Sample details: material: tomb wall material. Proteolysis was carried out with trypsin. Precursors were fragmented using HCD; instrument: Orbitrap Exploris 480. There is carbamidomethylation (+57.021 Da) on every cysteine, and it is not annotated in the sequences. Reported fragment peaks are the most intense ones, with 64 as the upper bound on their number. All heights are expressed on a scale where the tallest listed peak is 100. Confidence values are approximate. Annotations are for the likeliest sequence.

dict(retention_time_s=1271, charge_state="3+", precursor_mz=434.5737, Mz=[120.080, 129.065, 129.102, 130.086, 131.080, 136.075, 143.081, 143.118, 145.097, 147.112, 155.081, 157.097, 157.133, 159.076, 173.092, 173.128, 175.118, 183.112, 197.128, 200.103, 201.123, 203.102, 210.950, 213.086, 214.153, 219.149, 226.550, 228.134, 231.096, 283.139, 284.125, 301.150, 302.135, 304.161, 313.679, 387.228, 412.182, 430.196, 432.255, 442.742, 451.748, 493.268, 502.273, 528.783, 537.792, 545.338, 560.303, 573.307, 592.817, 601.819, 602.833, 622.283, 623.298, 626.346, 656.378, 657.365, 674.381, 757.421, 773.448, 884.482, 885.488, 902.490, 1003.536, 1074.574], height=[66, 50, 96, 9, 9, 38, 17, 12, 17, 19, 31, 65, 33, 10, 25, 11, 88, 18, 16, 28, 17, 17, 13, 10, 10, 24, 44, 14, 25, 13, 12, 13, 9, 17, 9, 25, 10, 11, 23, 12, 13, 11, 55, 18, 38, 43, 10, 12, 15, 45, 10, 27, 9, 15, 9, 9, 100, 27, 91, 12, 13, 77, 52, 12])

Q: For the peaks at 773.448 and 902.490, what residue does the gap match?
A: Delta = 129.042; match: glutamate (E) (residue mass 129.043).

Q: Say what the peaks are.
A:
175.12  y1 +R
304.16  y2 +E
432.26  y3 +K
545.34  y4 +L
674.38  y5 +E
773.45  y6 +V
387.23  y6++
902.49  y7 +E
451.75  y7++
1003.54  y8 +T
502.27  y8++
1074.57  y9 +A
537.79  y9++
573.31  y10++ +A
601.82  y11++ +G
157.10  b2 +VG
228.13  b3 +A
884.48  y7-H2O
442.74  y7-H2O++
493.27  y8-H2O++
528.78  y9-H2O++
592.82  y11-H2O++
129.10  a2
129.07  GA internal
143.08  AA internal
145.10  AT-CO internal
155.08  AT-H2O internal
173.09  AT internal
200.10  GAA internal
203.10  TE-CO internal
213.09  TE-H2O internal
231.10  TE internal
284.13  ATE-H2O internal
301.15  GAAT internal
302.14  ATE internal
885.49  y7-H2O isotope

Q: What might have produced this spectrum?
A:
#1 VGAATEVELKER, 0.99

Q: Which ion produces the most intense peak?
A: Ion y5 is the peak at m/z 674.381: the last 5 residues (ELKER), charge 1+.

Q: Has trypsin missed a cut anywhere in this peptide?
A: 1: after K10.

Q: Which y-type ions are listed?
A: y1, y2, y3, y4, y5, y6, y7, y8, y9, y10 and y11.